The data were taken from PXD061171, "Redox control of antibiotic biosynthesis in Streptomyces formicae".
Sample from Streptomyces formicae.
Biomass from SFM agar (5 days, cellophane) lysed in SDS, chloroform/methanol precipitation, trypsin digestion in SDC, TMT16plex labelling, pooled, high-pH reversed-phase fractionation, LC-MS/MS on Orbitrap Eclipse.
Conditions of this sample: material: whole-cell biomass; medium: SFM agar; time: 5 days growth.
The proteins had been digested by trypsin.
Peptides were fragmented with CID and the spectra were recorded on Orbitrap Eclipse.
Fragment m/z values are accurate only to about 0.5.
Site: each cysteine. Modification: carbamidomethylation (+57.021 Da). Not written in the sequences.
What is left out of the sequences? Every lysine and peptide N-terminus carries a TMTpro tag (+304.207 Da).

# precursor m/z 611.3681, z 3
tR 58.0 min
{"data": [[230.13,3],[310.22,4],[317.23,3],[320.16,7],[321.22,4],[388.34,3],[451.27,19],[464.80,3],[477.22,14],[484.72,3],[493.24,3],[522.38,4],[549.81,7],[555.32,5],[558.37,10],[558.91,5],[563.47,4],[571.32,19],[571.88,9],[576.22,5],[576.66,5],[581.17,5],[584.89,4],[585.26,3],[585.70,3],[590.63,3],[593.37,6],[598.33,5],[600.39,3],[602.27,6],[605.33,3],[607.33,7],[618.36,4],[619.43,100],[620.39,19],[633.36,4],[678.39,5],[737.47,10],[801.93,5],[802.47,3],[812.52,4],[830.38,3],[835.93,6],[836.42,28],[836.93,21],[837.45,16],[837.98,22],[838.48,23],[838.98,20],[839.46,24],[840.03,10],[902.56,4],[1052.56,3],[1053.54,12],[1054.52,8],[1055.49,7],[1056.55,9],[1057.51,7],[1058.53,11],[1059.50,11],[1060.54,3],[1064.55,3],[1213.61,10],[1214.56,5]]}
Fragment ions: 451.27 y1; 522.38 y2; 619.43 y3; 600.39 y9++; 678.39 y10++; 477.22 b2; 633.36 b3; 317.23 b3++; 464.80 b6++; 549.81 b8++; 1213.61 b9; 607.33 b9++; 620.39 y3 iso1; 1214.56 b9 iso1
Candidates, best first:
#1 GDRPVVGLDPAK	almost certain
Modifications: only the fixed ones
Molecular formula: C69[13C]14H140N18[15N]4O23
Precursor error: +0.7 ppm
Share of listed intensity explained: 34%
Bond coverage: 7 of 11
Protein match: Putative reductase (KY5_2208, A0A291Q6T4)
Position in protein: 312-323
Organism: Streptomyces formicae
Precursor neutral mass: 1831.082 Da